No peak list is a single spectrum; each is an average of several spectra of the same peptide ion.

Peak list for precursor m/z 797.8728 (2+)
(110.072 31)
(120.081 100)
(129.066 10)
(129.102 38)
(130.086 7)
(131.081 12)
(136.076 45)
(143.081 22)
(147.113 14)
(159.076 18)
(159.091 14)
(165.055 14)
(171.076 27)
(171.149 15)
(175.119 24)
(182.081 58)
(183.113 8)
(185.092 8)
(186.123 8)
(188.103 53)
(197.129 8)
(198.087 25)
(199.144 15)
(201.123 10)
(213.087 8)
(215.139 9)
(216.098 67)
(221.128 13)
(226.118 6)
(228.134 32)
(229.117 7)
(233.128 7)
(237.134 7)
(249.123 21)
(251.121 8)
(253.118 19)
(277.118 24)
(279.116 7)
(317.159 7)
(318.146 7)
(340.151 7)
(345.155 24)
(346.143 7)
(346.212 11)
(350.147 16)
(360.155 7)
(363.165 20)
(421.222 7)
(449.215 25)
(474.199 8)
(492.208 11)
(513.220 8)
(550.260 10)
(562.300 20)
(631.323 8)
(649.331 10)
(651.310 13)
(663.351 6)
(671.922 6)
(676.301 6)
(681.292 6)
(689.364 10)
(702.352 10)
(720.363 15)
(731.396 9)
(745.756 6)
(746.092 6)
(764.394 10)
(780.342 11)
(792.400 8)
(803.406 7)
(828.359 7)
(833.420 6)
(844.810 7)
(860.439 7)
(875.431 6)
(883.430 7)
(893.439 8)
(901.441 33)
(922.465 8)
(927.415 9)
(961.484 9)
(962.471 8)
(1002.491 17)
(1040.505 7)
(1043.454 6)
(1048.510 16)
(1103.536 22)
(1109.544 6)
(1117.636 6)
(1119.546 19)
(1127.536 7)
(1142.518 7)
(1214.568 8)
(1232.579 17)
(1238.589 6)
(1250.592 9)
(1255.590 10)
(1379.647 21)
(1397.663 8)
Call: NTFETTPDHVLSAY, probability 0.99
Formula: C71H103N17O25
Intensity explained: 58%
Bonds covered: 11 of 13
Protein match: Phosphoribosylformylglycinamidine synthase (purL, P15254)
Protein's organism: Escherichia coli
Ions assigned:
ion	m/z
imm H	110.072
imm F	120.081
internal SA-CO	131.081
imm Y	136.076
internal SA	159.076
y1+	182.081
internal LS-H2O	183.113
internal PD-CO	185.092
a2+	188.103
b2-H2O+	198.087
internal LS	201.123
internal PD	213.087
b2+	216.098
internal TF-CO	221.128
internal HV	237.134
internal TF	249.123
y2+	253.118
internal FE	277.118
y3+	340.151
b3-H2O+	345.155
b3-NH3+	346.143
internal PDH	350.147
b3+	363.165
internal PDHV	449.215
b4-H2O+	474.199
b4+	492.208
b9-H2O++	513.220
internal PDHVL	562.300
internal PDHVLS	649.331
b6-H2O+	676.301
y6+	689.364
y8-H2O+	883.430
y8+	901.441
y9+	1002.491
b9+	1043.454
y10+	1103.536
b10+	1142.518
y11-H2O+	1214.568
y11+	1232.579
b11+	1255.590
y12+	1379.647

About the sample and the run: The sample is from Escherichia coli. The fragments were produced by HCD.